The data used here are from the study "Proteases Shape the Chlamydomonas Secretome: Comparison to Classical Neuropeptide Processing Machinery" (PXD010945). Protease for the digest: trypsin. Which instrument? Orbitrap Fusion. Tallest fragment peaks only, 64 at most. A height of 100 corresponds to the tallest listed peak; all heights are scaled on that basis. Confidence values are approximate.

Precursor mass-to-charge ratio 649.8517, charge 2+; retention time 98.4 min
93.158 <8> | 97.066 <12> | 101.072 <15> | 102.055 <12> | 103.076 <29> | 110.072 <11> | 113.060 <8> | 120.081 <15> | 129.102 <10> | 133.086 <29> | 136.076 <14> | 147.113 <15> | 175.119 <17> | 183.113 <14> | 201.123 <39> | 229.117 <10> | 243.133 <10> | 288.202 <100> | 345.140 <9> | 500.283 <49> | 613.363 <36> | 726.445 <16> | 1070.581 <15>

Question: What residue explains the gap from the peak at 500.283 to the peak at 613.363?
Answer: For a gap of 113.080, the match is leucine or isoleucine (L/I), with residue mass 113.084.

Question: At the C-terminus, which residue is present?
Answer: Arginine [R].

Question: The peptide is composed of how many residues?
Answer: Residue count: 11.

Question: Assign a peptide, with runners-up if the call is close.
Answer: EVTDQLLPDLR
Confidence in the match: 0.99
Other candidates: nothing close

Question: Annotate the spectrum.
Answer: 175.119 y1; 288.202 y2; 500.283 y4; 613.363 y5; 726.445 y6; 1070.581 y9; 229.117 b2; 102.055 a1; 201.123 a2; 345.140 internal-TDQ; 101.072 Imm-Q

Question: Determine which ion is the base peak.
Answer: m/z 288.202 corresponds to y2, i.e. the last 2 residues (LR), charge 1+.